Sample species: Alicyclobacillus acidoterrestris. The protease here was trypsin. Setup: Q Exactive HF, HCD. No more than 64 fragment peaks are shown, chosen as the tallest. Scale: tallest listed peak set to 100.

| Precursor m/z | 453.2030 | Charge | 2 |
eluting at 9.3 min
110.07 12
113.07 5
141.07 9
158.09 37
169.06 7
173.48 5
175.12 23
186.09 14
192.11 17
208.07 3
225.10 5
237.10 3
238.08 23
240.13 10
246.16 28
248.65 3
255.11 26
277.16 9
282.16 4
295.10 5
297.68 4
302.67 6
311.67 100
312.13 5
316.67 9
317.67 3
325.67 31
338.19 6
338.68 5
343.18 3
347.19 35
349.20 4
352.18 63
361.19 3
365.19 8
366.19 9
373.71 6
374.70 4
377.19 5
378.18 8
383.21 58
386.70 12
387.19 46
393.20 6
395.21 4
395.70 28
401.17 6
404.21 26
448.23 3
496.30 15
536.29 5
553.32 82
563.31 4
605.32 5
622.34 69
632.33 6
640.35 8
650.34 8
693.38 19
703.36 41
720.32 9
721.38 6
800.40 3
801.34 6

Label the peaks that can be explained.
175.12 y_1 +R, 246.16 y_2 +A, 383.21 y_3 +H, 496.30 y_4 +L, 248.65 y_4++, 553.32 y_5 +G, 277.16 y_5++, 720.32 y_6 +S[Phospho], 186.09 b_2 +NA, 366.19 y_3-NH3, 536.29 y_5-NH3, 622.34 y_6-H3PO4, 311.67 y_6-H3PO4++, 693.38 y_7-H3PO4, 347.19 y_7-H3PO4++, 169.06 b_2-NH3, 255.11 b_3-H3PO4, 312.13 b_4-H3PO4, 158.09 a_2, 404.21 precursor-H3PO4++, 110.07 imm. H

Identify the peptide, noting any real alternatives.
NAS[Phospho]GLHAR (99%)